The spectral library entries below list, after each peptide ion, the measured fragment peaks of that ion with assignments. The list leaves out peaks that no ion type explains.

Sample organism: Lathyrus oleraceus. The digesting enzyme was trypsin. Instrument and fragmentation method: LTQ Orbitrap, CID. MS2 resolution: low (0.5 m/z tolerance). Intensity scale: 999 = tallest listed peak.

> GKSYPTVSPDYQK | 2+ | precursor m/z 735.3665
{1324.59, 49} = b12 isotope; {1323.54, 62} = b12; {1285.61, 119} = y11 isotope; {1284.53, 228} = y11; {1266.50, 38} = y11-H2O
{1198.58, 84} = y10 isotope; {1197.56, 141} = y10; {1195.45, 39} = b11; {1035.50, 405} = y9 isotope; {1034.39, 999} = y9
{1032.47, 227} = b10; {1016.52, 63} = y9-H2O; {1014.45, 21} = b10-H2O; {938.56, 23} = y8 isotope; {937.43, 58} = y8
{837.39, 20} = y7 isotope; {836.34, 48} = y7; {821.41, 26} = b8 isotope; {820.40, 59} = b8; {726.63, 95} = p-H2O 2+
{715.34, 87} = b7-H2O; {651.31, 26} = y5 isotope; {650.30, 157} = y5; {553.29, 26} = y4; {517.76, 59} = y9 2+
{439.28, 33} = y3 isotope; {438.25, 203} = y3; {437.25, 26} = b4 isotope; {436.24, 165} = b4; {418.27, 38} = b4-H2O
{273.11, 20} = b3; {255.13, 38} = b3-H2O
Match confidence: 99%

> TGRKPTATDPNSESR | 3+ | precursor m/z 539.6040
{929.43, 48} = b9 isotope; {928.47, 114} = b9; {911.56, 12} = b9-H2O isotope; {910.49, 25} = b9-H2O; {906.39, 15} = y8 isotope
{905.36, 40} = y8; {805.32, 26} = y7 isotope; {804.34, 70} = y7; {713.48, 11} = b7 isotope; {712.45, 32} = b7
{690.28, 238} = y6 isotope; {689.28, 852} = y6; {678.36, 210} = b13 2+; {672.30, 26} = y6-NH3; {669.57, 116} = b13-H2O 2+
{593.36, 17} = y5 isotope; {592.23, 45} = y5; {479.23, 11} = y4 isotope; {478.20, 55} = y4; {464.93, 999} = b9 2+
{455.91, 360} = b9-H2O 2+; {407.37, 68} = b8 2+; {402.82, 21} = y7 2+; {356.87, 69} = b7 2+; {345.18, 168} = y6 2+
{321.22, 22} = b6 2+; {262.13, 187} = y2
Match confidence: 99%

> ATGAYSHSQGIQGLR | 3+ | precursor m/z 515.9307
{687.61, 999} = y13 2+; {644.47, 17} = y6 isotope; {643.47, 42} = y6; {623.64, 220} = y11 2+; {541.97, 92} = y10 2+
{498.32, 117} = y9 2+; {474.26, 21} = y4 isotope; {473.20, 110} = y4; {345.29, 32} = y3; {175.12, 22} = y1
Match confidence: 99%

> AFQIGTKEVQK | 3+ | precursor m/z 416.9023
{589.53, 219} = y10 2+; {515.95, 999} = y9 2+; {507.18, 453} = y9-H2O 2+ or y9-NH3 2+; {451.95, 117} = y8 2+; {395.35, 76} = y7 2+
{393.46, 25} = y10 3+; {219.02, 79} = b2; {191.13, 136} = a2; {120.04, 33} = immonium F
Match confidence: 99%